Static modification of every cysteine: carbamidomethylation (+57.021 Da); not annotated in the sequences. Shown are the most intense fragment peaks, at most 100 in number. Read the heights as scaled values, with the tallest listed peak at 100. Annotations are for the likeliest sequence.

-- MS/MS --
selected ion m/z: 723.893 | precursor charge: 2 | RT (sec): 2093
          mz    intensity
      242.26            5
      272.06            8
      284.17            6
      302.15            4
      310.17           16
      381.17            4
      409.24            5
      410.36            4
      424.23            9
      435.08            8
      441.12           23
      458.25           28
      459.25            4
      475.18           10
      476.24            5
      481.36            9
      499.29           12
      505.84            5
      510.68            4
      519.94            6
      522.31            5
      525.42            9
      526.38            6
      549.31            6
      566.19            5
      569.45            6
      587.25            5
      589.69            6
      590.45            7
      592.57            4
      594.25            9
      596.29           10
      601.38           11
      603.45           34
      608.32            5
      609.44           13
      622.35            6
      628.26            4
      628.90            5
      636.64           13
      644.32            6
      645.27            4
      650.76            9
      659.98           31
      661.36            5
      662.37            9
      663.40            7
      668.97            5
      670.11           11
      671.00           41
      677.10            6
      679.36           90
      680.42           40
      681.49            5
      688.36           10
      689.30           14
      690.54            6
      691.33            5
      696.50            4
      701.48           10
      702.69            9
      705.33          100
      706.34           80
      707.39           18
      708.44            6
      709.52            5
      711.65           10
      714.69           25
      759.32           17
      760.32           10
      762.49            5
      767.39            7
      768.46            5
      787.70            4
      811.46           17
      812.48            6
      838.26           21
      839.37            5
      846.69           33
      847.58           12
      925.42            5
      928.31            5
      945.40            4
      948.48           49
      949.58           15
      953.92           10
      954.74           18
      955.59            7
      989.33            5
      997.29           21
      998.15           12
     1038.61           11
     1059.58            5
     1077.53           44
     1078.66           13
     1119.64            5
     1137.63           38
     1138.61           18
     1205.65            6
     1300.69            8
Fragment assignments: 242.26 -> b3; 310.17 -> y2; 409.24 -> y3; 481.36 -> b5-18; 499.29 -> b5; 522.31 -> y4; 603.45 -> y10(2+); 608.32 -> a6; 609.44 -> y5; 659.98 -> y11(2+); 662.37 -> y6-18; 680.42 -> y6; 681.49 -> y6 isotope; 767.39 -> b7; 811.46 -> y7; 812.48 -> y7 isotope; 925.42 -> b9; 948.48 -> y8; 949.58 -> y8 isotope; 1038.61 -> b10; 1059.58 -> y9-18; 1077.53 -> y9; 1078.66 -> y9 isotope; 1119.64 -> b11-18; 1137.63 -> b11; 1138.61 -> b11 isotope; 1205.65 -> y10
Proposed peptide: GAIKEHMASLVYK
Estimated confidence: confident, 99%
Mods: none; Formula: C65H107N17O18S; Monoisotopic mass: 1445.7701 Da; Matched intensity: 32%; Bond coverage: 10 of 12; Protein: UDP-N-acetylglucosamine 1-carboxyvinyltransferase 1 (murA1, Q931H5); Residues: 257-269; Protein's organism: Staphylococcus aureus; Observed mass: 1445.771 Da

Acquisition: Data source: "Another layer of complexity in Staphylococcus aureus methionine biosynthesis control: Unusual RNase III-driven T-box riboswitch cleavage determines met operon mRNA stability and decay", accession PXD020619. The analysed material came from Staphylococcus aureus subsp. aureus str. Newman. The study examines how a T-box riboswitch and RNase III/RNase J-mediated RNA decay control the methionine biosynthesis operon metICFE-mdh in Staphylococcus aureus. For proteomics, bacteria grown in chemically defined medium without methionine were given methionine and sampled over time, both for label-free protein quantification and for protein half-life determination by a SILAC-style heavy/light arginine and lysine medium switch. Protein cleavage by trypsin. Fragmented by CID. MS2 resolution: low (0.5 m/z tolerance).